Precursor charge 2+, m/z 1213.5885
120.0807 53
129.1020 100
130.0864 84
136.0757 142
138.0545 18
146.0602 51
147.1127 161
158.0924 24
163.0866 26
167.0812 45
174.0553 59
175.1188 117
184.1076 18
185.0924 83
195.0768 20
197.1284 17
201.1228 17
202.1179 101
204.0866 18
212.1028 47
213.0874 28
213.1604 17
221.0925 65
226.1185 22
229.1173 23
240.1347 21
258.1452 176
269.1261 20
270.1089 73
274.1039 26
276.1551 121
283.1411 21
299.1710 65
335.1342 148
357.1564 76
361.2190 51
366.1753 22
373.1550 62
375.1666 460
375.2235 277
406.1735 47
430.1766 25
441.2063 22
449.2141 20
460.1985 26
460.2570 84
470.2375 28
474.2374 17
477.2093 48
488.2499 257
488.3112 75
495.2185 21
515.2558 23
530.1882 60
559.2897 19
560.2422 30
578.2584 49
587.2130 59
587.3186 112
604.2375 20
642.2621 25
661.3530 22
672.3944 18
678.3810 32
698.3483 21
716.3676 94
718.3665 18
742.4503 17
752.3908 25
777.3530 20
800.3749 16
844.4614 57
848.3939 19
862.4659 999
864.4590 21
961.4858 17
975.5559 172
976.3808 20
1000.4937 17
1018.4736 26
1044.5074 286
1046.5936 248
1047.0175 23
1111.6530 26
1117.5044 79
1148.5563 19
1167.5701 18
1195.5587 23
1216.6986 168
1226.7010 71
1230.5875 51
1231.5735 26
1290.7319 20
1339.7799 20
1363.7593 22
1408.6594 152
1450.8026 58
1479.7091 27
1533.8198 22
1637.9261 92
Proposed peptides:
1. YGNPDGPGAM[Oxidation]SFGIALPSW[Trp->Kynurenin]IVEK (prob. 80%)
2. YGNPDGP[Oxidation]GAMSFGIALPSW[Trp->Kynurenin]IVEK (prob. 10%)
Labelled peaks, assuming the first: {"120.08": "Imm-F", "129.10": "y1-H2O", "130.09": "y1-NH3", "136.08": "Imm-Y", "147.11": "y1", "167.08": "PS-H2O internal", "184.11": "NP-CO internal", "185.09": "PS internal", "201.12": "VE-CO internal", "212.10": "NP internal", "213.09": "PD internal", "213.16": "IV internal", "221.09": "b2", "226.12": "PGA internal", "229.12": "VE internal", "258.15": "y2-H2O", "269.13": "GNP internal", "270.11": "PDG internal", "276.16": "y2", "283.14": "GPGA internal", "335.13": "b3", "357.16": "PSW[Trp->Kynurenin]-H2O internal", "373.16": "PGAM[Oxidation] internal", "375.17": "PSW[Trp->Kynurenin] internal", "375.22": "y3", "488.25": "LPSW[Trp->Kynurenin] internal", "488.31": "y4", "495.22": "PDGPGA internal", "530.19": "b5-NH3", "587.21": "b6-NH3", "587.32": "PSW[Trp->Kynurenin]IV internal", "604.24": "b6", "661.35": "y5-NH3", "678.38": "y5", "844.46": "y7-H2O", "862.47": "y7", "975.56": "y8", "976.38": "b10", "1046.59": "y9", "1216.70": "y11", "1363.76": "y12", "1450.80": "y13"}

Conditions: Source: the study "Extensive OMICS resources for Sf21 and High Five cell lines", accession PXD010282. Species listed for the study: Spodoptera frugiperda and Trichoplusia ni. Recorded for this sample: strain: Sf21; material: cells; extract: tryptic peptides, high pH reversed-phase prefractionated; method: MaxQuant Andromeda peak list, HCD FTMS. Digest: trypsin. Fragment m/z values are singly charged equivalents where a charge could be assigned, and as recorded otherwise.